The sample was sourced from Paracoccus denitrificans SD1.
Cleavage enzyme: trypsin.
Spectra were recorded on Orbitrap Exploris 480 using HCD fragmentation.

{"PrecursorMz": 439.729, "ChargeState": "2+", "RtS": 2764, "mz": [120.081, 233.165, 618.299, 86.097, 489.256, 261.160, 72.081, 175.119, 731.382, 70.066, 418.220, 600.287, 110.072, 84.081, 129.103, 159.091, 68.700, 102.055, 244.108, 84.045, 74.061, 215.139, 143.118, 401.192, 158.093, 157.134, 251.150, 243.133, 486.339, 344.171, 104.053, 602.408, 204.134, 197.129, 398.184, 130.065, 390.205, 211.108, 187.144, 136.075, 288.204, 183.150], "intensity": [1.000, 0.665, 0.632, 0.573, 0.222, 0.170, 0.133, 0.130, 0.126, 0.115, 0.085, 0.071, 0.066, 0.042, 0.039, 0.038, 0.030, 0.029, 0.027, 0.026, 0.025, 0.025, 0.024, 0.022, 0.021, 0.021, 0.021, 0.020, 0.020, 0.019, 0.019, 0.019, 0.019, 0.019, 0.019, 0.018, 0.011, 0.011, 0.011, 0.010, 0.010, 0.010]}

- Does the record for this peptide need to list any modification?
  Modifications to report: none.

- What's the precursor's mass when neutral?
  Using (m/z − 1.00728) × 2, the mass is 877.443 Da.

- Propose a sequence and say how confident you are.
  FLEAGWR (confidence 99%)

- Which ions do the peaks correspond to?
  {"84.045": "imm(E-18)", "86.097": "imm(L/I)", "102.055": "imm(E)", "120.081": "imm(F)", "158.093": "y1-17", "159.091": "imm(W)", "175.119": "y1", "215.139": "LE-28 internal", "233.165": "a2", "243.133": "LE internal", "244.108": "GW internal", "261.160": "b2", "344.171": "y2-17", "390.205": "b3", "401.192": "y3-17", "418.220": "y3", "489.256": "y4", "600.287": "y5-18", "618.299": "y5", "731.382": "y6"}

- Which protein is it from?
  Short-chain dehydrogenase/reductase SDR (Pden_2754, A1B5P4), residues 21 to 27.

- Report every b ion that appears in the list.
  b2 and b3.